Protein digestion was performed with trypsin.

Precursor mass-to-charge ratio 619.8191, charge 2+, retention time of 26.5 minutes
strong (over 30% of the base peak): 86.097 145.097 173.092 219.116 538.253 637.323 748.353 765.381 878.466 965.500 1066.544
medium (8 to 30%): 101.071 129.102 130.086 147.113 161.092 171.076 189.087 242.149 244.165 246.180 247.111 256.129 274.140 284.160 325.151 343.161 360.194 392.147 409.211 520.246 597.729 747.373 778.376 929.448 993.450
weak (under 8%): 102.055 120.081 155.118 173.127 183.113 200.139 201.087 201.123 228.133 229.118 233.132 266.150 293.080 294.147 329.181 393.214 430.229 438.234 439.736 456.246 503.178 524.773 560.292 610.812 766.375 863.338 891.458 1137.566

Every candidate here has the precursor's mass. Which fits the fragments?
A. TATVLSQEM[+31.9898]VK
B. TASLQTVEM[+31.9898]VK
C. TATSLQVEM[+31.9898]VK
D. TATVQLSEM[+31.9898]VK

TATSLQVEM[+31.9898]VK, choice C. Matches among the b and y ions: 10 for A, 9 for B, 13 for C and 10 for D.

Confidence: fairly confident
Ions assigned:
mz,ion
86.097,Imm-L/I
101.071,Imm-Q
102.055,Imm-E
129.102,y1-H2O
130.086,y1-NH3
145.097,a2
147.113,y1
161.092,int(TS-CO)
171.076,int(TS-H2O)
173.092,b2
173.127,int(SL-CO)
183.113,int(SL-H2O)
189.087,int(TS)
200.139,int(QV-CO)
201.123,int(SL)
228.133,int(QV)
229.118,int(VE)
242.149,int(LQ)
246.180,y2
256.129,b3-H2O
274.140,b3
293.080,int(EM[+31.9898])
329.181,int(SLQ)
343.161,b4-H2O
392.147,int(VEM[+31.9898])
409.211,y3
430.229,int(TSLQ)
439.736,y7 2+
456.246,b5-H2O
520.246,y4-H2O
524.773,y9-H2O 2+
538.253,y4
560.292,y10-H2O 2+
610.812,precursor-H2O 2+
637.323,y5
747.373,y6-H2O
748.353,y6-NH3
765.381,y6
878.466,y7
965.500,y8
993.450,b9
1066.544,y9